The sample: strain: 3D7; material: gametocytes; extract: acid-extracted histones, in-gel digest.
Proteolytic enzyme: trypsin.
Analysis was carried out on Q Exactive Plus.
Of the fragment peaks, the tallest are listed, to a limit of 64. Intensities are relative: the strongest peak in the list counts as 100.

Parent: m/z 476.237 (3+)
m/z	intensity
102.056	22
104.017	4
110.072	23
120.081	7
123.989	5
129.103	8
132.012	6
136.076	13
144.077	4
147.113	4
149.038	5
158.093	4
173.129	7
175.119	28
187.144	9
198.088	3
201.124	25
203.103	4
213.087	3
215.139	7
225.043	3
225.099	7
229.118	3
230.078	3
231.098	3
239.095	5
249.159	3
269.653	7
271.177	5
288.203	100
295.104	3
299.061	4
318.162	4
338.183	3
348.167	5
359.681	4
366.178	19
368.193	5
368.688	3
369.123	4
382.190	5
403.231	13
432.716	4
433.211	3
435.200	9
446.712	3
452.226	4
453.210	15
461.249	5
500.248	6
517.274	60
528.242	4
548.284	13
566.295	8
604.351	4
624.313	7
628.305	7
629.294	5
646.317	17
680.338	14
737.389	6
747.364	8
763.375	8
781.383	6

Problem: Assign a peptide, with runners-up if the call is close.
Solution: DLHSLNTENDIR
Probability correct: 99%
Other candidates: none found

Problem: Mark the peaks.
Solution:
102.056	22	E immonium
104.017	4	?
110.072	23	H immonium
120.081	7	?
123.989	5	?
129.103	8	?
132.012	6	?
136.076	13	?
144.077	4	?
147.113	4	?
149.038	5	?
158.093	4	y1-NH3
173.129	7	?
175.119	28	y1
187.144	9	?
198.088	3	?
201.124	25	a2
203.103	4	internal-TE-CO
213.087	3	internal-TE-H2O
215.139	7	?
225.043	3	?
225.099	7	internal-HS
229.118	3	b2
230.078	3	internal-ND
231.098	3	internal-TE
239.095	5	?
249.159	3	?
269.653	7	?
271.177	5	y2-NH3
288.203	100	y2
295.104	3	?
299.061	4	?
318.162	4	?
338.183	3	a3
348.167	5	b3-H2O
359.681	4	?
366.178	19	b3
368.193	5	?
368.688	3	?
369.123	4	?
382.190	5	b7-H2O 2+
403.231	13	y3
432.716	4	?
433.211	3	?
435.200	9	b4-H2O
446.712	3	b8-H2O 2+
452.226	4	internal-HSLN
453.210	15	b4
461.249	5	?
500.248	6	y4-NH3
517.274	60	y4
528.242	4	?
548.284	13	b5-H2O
566.295	8	b5
604.351	4	?
624.313	7	?
628.305	7	y5-H2O
629.294	5	y5-NH3
646.317	17	y5
680.338	14	b6
737.389	6	?
747.364	8	y6
763.375	8	b7-H2O
781.383	6	b7

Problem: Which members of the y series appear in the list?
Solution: y1, y2, y3, y4, y5 and y6.

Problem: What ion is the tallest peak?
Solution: Assignment for m/z 288.203: y2, i.e. the last 2 residues (IR), charge 1+.

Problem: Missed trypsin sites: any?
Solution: No missed sites.

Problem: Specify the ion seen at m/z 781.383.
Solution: At m/z 781.383: b7, corresponding to the first 7 residues (DLHSLNT), charge 1+.